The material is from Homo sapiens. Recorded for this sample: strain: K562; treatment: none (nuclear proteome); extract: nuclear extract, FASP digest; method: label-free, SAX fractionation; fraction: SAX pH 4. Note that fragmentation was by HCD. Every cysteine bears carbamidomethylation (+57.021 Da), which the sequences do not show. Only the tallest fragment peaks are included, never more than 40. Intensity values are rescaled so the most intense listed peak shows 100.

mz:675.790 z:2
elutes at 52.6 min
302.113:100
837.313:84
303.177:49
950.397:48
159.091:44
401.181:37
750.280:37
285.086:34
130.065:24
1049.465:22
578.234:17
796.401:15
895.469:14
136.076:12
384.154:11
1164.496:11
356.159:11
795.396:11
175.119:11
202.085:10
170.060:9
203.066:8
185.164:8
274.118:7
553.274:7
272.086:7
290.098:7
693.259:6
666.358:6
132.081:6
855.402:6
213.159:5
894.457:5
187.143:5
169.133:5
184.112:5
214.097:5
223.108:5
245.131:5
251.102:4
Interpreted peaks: W immonium (159.091) | y1+ (175.119) | int VL-CO (185.164) | int VL (213.159) | a2+ (274.118) | b2+ (302.113) | y2+ (303.177) | b3+ (401.181) | y4+ (578.234) | y5+ (693.259) | y6+ (750.280) | y7+ (837.313) | y8+ (950.397) | y9+ (1049.465) | y10+ (1164.496)
Candidates:
1. WDVLSGDCDQR [99%]
Modified residues: only the fixed ones | Calculated mass: 1349.5670 Da | Share of listed intensity explained: 67% | From protein: Retinoblastoma-binding protein 5 (RBBP5, Q15291) | Position in protein: 93-103 | Organism: Homo sapiens | Precursor neutral mass: 1349.565 Da | Stretches of unproven order: C8-D9